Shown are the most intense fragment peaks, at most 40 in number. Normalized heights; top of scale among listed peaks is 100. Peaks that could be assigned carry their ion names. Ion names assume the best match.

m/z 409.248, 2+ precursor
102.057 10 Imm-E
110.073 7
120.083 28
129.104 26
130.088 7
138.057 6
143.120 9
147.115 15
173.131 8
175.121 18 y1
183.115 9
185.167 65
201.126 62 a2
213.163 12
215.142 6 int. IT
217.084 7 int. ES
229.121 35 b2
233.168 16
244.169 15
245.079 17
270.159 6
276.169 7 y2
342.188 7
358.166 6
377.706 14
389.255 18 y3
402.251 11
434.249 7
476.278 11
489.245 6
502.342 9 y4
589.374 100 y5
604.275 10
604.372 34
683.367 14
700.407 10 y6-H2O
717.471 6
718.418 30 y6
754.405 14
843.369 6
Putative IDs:
1) VESIITR (firm, 99%)
Calculated mass: 816.4705 Da | Intensity explained: 44% | Neutral mass: 816.481 Da

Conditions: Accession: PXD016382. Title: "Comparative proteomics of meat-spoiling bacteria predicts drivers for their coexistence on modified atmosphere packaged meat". Sample conditions: material: bacterial cells; medium: meat simulation medium; time: exponential growth phase. The digestion used trypsin. The peptide ions were fragmented by HCD; the mass spectrometer was Q Exactive HF-X.